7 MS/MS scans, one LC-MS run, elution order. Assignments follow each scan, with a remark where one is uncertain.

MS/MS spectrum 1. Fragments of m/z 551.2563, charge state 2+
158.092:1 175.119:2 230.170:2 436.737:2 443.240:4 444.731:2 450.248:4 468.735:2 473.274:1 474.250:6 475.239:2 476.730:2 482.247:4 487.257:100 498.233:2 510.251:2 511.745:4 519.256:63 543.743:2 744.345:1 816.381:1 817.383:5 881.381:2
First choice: [TMT6plex]-M[Oxidation]MM[Oxidation]QSGR (0.20); or [TMT6plex]-MM[Oxidation]M[Oxidation]QSGR (0.20); or [TMT6plex]-M[Oxidation]M[Oxidation]MQSGR (0.20); or another sequence or form (0.40)
The peaks do not settle the modification site.
What each peak is, assuming the first:
158.092 1 y1-NH3
175.119 2 y1
230.170 2 cleaved tag
436.737 2 unassigned
443.240 4 unassigned
444.731 2 unassigned
450.248 4 unassigned
468.735 2 unassigned
473.274 1 unassigned
474.250 6 unassigned
475.239 2 unassigned
476.730 2 unassigned
482.247 4 unassigned
487.257 100 unassigned
498.233 2 unassigned
510.251 2 unassigned
511.745 4 unassigned
519.256 63 prec-CH4SO++
543.743 2 unassigned
744.345 1 unassigned
816.381 1 unassigned
817.383 5 unassigned
881.381 2 unassigned

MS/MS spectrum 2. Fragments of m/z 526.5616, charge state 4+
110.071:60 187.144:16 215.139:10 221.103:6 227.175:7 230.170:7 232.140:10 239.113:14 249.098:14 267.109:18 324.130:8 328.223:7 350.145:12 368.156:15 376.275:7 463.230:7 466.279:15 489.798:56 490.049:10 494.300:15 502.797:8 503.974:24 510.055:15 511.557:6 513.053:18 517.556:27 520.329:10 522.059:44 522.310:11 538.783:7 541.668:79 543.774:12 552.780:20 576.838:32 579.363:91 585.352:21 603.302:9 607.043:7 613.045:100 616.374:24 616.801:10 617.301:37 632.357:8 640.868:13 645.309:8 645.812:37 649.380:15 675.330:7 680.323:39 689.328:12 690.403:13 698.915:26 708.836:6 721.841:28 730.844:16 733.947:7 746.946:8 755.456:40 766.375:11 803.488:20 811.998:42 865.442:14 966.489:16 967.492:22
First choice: [Acetyl]-SHTILLVQPTK[TMT6plex]RPEGR (0.99)
What each peak is:
110.071 60 H immonium
187.144 16 int. TI-CO
215.139 10 int. TI
221.103 6 unassigned
227.175 7 int. IL
230.170 7 cleaved tag
232.140 10 y2
239.113 14 a2
249.098 14 b2-H2O
267.109 18 b2
324.130 8 unassigned
328.223 7 int. TIL
350.145 12 b3-H2O
368.156 15 b3
376.275 7 unassigned
463.230 7 b4-H2O
466.279 15 y10+++
489.798 56 unassigned
490.049 10 unassigned
494.300 15 y15++++
502.797 8 unassigned
503.974 24 y11+++
510.055 15 unassigned
511.557 6 unassigned
513.053 18 unassigned
517.556 27 unassigned
520.329 10 unassigned
522.059 44 prec-H2O++++
522.310 11 prec-H2O++++ M+1
538.783 7 unassigned
541.668 79 y12+++
543.774 12 unassigned
552.780 20 unassigned
576.838 32 y8-NH3++
579.363 91 y13+++
585.352 21 y8++
603.302 9 unassigned
607.043 7 unassigned
613.045 100 y14+++
616.374 24 unassigned
616.801 10 unassigned
617.301 37 unassigned
632.357 8 unassigned
640.868 13 y9-NH3++
645.309 8 unassigned
645.812 37 unassigned
649.380 15 y9++
675.330 7 unassigned
680.323 39 unassigned
689.328 12 unassigned
690.403 13 y10-NH3++
698.915 26 y10++
708.836 6 unassigned
721.841 28 unassigned
730.844 16 unassigned
733.947 7 unassigned
746.946 8 y11-NH3++
755.456 40 y11++
766.375 11 unassigned
803.488 20 y12-NH3++
811.998 42 y12++
865.442 14 unassigned
966.489 16 unassigned
967.492 22 unassigned

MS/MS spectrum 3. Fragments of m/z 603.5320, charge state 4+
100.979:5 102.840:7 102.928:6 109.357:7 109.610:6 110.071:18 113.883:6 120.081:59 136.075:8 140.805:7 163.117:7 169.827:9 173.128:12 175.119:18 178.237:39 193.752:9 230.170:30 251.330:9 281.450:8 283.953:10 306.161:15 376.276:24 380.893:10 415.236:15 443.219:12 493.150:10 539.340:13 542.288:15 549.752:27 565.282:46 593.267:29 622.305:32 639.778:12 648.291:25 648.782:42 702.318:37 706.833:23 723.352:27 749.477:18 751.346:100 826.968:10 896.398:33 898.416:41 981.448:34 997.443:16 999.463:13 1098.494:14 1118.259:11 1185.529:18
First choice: [TMT6plex]-YGDGEFTVQSTTGHC[Carbamidomethyl]VHMR (0.99)
What each peak is:
100.979 5 unassigned
102.840 7 unassigned
102.928 6 unassigned
109.357 7 unassigned
109.610 6 unassigned
110.071 18 H immonium
113.883 6 unassigned
120.081 59 F immonium
136.075 8 Y immonium
140.805 7 unassigned
163.117 7 unassigned
169.827 9 unassigned
173.128 12 unassigned
175.119 18 y1
178.237 39 unassigned
193.752 9 unassigned
230.170 30 cleaved tag
251.330 9 unassigned
281.450 8 unassigned
283.953 10 unassigned
306.161 15 y2
376.276 24 unassigned
380.893 10 unassigned
415.236 15 unassigned
443.219 12 y3
493.150 10 unassigned
539.340 13 unassigned
542.288 15 y4
549.752 27 y9++
565.282 46 b3
593.267 29 y10++
622.305 32 b4
639.778 12 unassigned
648.291 25 y11-H2O++
648.782 42 y11-NH3++
702.318 37 y5
706.833 23 y12++
723.352 27 a5
749.477 18 unassigned
751.346 100 b5
826.968 10 unassigned
896.398 33 y7
898.416 41 b6
981.448 34 unassigned
997.443 16 y8
999.463 13 b7
1098.494 14 y9
1118.259 11 unassigned
1185.529 18 y10

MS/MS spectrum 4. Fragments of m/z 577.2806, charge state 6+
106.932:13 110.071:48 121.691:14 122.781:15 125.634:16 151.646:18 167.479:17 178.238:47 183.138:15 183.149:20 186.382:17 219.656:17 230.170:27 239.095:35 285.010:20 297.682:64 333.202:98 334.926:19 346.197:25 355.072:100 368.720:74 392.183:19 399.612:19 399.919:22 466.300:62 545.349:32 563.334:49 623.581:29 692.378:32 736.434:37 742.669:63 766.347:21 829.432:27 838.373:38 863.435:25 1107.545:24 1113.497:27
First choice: [TMT6plex]-VHQAAPLSEAPHDDAHGNFQYDHEAFLGR (0.90)
What each peak is:
106.932 13 unassigned
110.071 48 H immonium
121.691 14 unassigned
122.781 15 unassigned
125.634 16 unassigned
151.646 18 unassigned
167.479 17 unassigned
178.238 47 unassigned
183.138 15 unassigned
183.149 20 unassigned
186.382 17 unassigned
219.656 17 unassigned
230.170 27 cleaved tag
239.095 35 unassigned
285.010 20 unassigned
297.682 64 b3++
333.202 98 b4++
334.926 19 unassigned
346.197 25 unassigned
355.072 100 unassigned
368.720 74 b5++
392.183 19 unassigned
399.612 19 unassigned
399.919 22 unassigned
466.300 62 b2
545.349 32 unassigned
563.334 49 y5
623.581 29 unassigned
692.378 32 y6
736.434 37 b5
742.669 63 y19+++
766.347 21 y20+++
829.432 27 y7
838.373 38 y22+++
863.435 25 unassigned
1107.545 24 unassigned
1113.497 27 y19++

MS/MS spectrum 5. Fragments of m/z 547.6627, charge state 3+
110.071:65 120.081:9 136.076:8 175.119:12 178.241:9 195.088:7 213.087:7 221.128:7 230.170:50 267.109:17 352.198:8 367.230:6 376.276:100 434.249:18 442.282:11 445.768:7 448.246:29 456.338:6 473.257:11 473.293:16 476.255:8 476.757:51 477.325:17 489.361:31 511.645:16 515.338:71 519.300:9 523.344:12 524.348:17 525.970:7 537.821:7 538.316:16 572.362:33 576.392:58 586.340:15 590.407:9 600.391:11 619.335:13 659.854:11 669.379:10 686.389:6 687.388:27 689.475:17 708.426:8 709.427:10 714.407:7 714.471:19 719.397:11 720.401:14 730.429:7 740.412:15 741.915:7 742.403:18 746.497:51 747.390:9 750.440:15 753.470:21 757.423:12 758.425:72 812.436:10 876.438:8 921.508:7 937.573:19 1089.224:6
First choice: [TMT6plex]-QDLTAHGISIK[TMT6plex] (0.99)
What each peak is:
110.071 65 H immonium
120.081 9 unassigned
136.076 8 unassigned
175.119 12 unassigned
178.241 9 unassigned
195.088 7 int. HG
213.087 7 unassigned
221.128 7 unassigned
230.170 50 cleaved tag
267.109 17 unassigned
352.198 8 unassigned
367.230 6 unassigned
376.276 100 y1
434.249 18 unassigned
442.282 11 y6++
445.768 7 unassigned
448.246 29 b6++
456.338 6 unassigned
473.257 11 b2
473.293 16 unassigned
476.255 8 unassigned
476.757 51 b7++
477.325 17 unassigned
489.361 31 y2
511.645 16 unassigned
515.338 71 unassigned
519.300 9 unassigned
523.344 12 unassigned
524.348 17 unassigned
525.970 7 unassigned
537.821 7 unassigned
538.316 16 unassigned
572.362 33 unassigned
576.392 58 y3
586.340 15 b3
590.407 9 unassigned
600.391 11 unassigned
619.335 13 unassigned
659.854 11 unassigned
669.379 10 b4-H2O
686.389 6 unassigned
687.388 27 b4
689.475 17 y4
708.426 8 unassigned
709.427 10 unassigned
714.407 7 unassigned
714.471 19 unassigned
719.397 11 unassigned
720.401 14 unassigned
730.429 7 a5
740.412 15 b5-H2O
741.915 7 unassigned
742.403 18 unassigned
746.497 51 y5
747.390 9 unassigned
750.440 15 unassigned
753.470 21 unassigned
757.423 12 unassigned
758.425 72 b5
812.436 10 unassigned
876.438 8 unassigned
921.508 7 unassigned
937.573 19 y7-NH3
1089.224 6 unassigned

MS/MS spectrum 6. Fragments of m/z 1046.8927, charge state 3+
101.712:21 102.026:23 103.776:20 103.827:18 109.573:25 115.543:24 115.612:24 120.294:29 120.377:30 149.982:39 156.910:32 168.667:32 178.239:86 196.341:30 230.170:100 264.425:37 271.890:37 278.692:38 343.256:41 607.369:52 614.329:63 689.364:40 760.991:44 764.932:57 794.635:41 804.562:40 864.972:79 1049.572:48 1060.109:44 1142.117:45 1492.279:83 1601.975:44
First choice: [TMT6plex]-LLNNGDK[TMT6plex]WEAEIAANIQADYLYR (0.90)
What each peak is:
101.712 21 unassigned
102.026 23 unassigned
103.776 20 unassigned
103.827 18 unassigned
109.573 25 unassigned
115.543 24 unassigned
115.612 24 unassigned
120.294 29 unassigned
120.377 30 unassigned
149.982 39 unassigned
156.910 32 unassigned
168.667 32 unassigned
178.239 86 unassigned
196.341 30 unassigned
230.170 100 cleaved tag
264.425 37 unassigned
271.890 37 unassigned
278.692 38 unassigned
343.256 41 b1
607.369 52 b7++
614.329 63 y4
689.364 40 unassigned
760.991 44 unassigned
764.932 57 b9++
794.635 41 unassigned
804.562 40 unassigned
864.972 79 b11++
1049.572 48 b15++
1060.109 44 unassigned
1142.117 45 y17++
1492.279 83 unassigned
1601.975 44 unassigned

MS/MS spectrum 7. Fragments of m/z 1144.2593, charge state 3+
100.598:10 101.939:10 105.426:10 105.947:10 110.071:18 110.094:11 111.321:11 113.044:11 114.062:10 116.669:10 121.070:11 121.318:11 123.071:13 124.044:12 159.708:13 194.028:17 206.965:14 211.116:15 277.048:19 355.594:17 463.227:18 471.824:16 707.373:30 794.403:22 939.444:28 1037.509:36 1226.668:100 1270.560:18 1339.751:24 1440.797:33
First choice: [TMT6plex]-GYWASLDASTQTTHELTIPNNLIGC[Carbamidomethyl]IIGR (0.60); or another sequence or form (0.40)
What each peak is:
100.598 10 unassigned
101.939 10 unassigned
105.426 10 unassigned
105.947 10 unassigned
110.071 18 H immonium
110.094 11 unassigned
111.321 11 unassigned
113.044 11 unassigned
114.062 10 unassigned
116.669 10 unassigned
121.070 11 unassigned
121.318 11 unassigned
123.071 13 unassigned
124.044 12 unassigned
159.708 13 unassigned
194.028 17 unassigned
206.965 14 unassigned
211.116 15 unassigned
277.048 19 unassigned
355.594 17 unassigned
463.227 18 unassigned
471.824 16 unassigned
707.373 30 b4
794.403 22 b5
939.444 28 b15++
1037.509 36 b17-H2O++
1226.668 100 y11
1270.560 18 unassigned
1339.751 24 y12
1440.797 33 y13

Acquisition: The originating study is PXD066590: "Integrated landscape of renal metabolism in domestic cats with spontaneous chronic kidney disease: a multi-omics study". In terms of species, the sample is from Felis catus. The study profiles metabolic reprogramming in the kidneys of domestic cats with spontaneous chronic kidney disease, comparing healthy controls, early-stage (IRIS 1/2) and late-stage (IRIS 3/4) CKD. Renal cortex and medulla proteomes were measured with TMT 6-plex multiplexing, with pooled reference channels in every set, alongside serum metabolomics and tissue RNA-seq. The sample: material: kidney medulla. Proteolytic enzyme: trypsin. Instrument used: Orbitrap Fusion Lumos.